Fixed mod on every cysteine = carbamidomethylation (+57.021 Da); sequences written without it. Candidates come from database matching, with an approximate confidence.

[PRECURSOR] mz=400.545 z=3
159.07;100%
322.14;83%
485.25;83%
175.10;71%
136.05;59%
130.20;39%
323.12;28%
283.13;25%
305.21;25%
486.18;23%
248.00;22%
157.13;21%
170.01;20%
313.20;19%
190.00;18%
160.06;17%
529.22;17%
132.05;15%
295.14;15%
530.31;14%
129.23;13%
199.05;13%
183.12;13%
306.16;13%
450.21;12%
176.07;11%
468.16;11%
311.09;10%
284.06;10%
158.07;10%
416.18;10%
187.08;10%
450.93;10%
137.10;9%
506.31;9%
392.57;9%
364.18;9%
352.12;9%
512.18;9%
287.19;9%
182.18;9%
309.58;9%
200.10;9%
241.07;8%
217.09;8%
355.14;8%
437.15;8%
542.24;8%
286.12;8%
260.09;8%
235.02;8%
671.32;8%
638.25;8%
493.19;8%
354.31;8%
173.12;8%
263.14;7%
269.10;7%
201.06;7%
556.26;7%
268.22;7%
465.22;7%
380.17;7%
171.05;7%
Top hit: KAITDWYFR, probability 99%
Mods: none
Chemical formula: C58H82N14O14
Explained intensity: 46%
Bonds covered: 5 of 8
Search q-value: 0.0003
Species: Trichodesmium erythraeum
Observed mass: 1198.613 Da
Order taken from the database: K1-I3, T4-D5
Identified fragments: 159.07 imm. W, 322.14 y2, 485.25 y3, 175.10 y1, 136.05 imm. Y, 486.18 y3 13C, 157.13 y1-H2O or b3++, 313.20 b3, 529.22 b5, 183.12 b2-NH3, 468.16 y3-NH3, 671.32 y4

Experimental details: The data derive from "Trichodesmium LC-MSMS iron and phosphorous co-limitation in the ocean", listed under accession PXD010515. Sample organism: Trichodesmium erythraeum IMS101. Proteins extracted, embedded in polyacrylamide tube gel, reduced, alkylated, trypsin digested, peptides extracted; label-free LC-MS/MS on Orbitrap Fusion. The sample: strain: IMS101. The digestion used trypsin. Acquired on Orbitrap Fusion. Fragment m/z values are accurate only to about 0.5.